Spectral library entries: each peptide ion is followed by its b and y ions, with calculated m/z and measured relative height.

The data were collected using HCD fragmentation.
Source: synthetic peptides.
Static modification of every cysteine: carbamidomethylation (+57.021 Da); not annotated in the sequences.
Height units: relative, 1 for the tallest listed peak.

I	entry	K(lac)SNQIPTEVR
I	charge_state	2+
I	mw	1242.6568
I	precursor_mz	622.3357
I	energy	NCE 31
# peak_mz;RA;Ion
175.119;0.24;y1
274.187;0.12;y2
288.155;0.17;b2
402.198;0.13;b3
403.230;0.03;y3
421.224;0.01;b7++
485.746;0.01;b8++
504.278;0.03;y4
522.278;0.02;y9++
530.257;0.23;b4
601.330;1.00;y5
643.341;0.08;b5
714.414;0.11;y6
740.394;0.01;b6
842.473;0.08;y7
956.516;0.15;y8
1043.548;0.10;y9
$$$$

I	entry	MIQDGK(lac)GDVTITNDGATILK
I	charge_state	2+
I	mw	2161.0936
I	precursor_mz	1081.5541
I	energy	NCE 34
# peak_mz;RA;Ion
147.113;0.44;y1
260.197;0.53;y2
373.281;0.25;y3
474.329;0.50;y4
545.366;0.09;y5
602.387;0.79;y6
717.414;0.24;y7
831.457;0.41;y8
895.463;0.06;y17++
932.505;1.00;y9
1045.589;0.38;y10
1146.636;0.87;y11
1245.705;0.24;y12
1360.732;0.16;y13
1417.753;0.91;y14
$$$$

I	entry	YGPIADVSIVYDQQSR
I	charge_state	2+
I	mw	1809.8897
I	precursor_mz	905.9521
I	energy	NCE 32
# peak_mz;RA;Ion
175.119;0.14;y1
221.092;0.05;b2
262.151;0.05;y2
318.145;0.25;b3
390.210;0.06;y3
431.229;0.14;b4
502.266;0.13;b5
504.759;0.01;y8++
518.268;0.42;y4
548.275;0.01;y9++
617.293;0.12;b6
633.295;0.18;y5
716.361;0.08;b7
747.383;0.01;y13++
795.910;0.05;y14++
796.358;0.42;y6
803.393;0.01;b8
824.420;0.01;y15++
895.427;0.51;y7
916.477;0.02;b9
1008.511;0.28;y8
1015.546;0.01;b10
1095.543;1.00;y9
1178.609;0.01;b11
1194.611;0.30;y10
1293.636;0.01;b12
1309.638;0.53;y11
1380.675;0.50;y12
1493.759;0.07;y13
1590.812;0.02;y14
1647.834;0.01;y15
$$$$